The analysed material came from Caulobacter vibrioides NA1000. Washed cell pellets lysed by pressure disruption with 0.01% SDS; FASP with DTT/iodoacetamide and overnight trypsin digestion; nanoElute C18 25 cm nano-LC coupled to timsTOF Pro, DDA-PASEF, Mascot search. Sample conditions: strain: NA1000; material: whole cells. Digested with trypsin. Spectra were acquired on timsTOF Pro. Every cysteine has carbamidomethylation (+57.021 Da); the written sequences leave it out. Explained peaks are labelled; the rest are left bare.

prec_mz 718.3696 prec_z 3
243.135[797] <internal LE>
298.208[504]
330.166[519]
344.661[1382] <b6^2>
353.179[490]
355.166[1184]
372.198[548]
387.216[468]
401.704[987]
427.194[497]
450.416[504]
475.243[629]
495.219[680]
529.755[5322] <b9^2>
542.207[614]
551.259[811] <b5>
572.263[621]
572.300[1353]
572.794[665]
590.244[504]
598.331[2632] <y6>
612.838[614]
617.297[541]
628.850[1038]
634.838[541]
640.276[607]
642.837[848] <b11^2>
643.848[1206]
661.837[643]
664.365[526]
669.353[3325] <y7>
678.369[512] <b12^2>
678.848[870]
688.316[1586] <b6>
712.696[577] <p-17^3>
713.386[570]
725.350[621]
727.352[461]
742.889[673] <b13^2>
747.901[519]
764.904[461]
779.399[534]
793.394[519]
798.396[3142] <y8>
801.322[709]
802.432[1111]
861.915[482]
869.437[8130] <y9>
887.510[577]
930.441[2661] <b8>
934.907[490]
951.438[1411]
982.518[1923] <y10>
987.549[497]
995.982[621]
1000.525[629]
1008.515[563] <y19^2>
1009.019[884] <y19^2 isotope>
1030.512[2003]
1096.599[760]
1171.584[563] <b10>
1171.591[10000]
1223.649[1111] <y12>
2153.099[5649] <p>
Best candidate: HNDLAHLEQLLAEAPADAPK
Certainty: 99%
Competing matches: none
Molecular formula: C94H149N27O31 | Protein: 5-aminolevulinate synthase (CCNA_01417, A0A0H3C6H4) | Observed mass: 2152.087 Da | Order taken from the database: N2-A5, L7-E8, P15-K20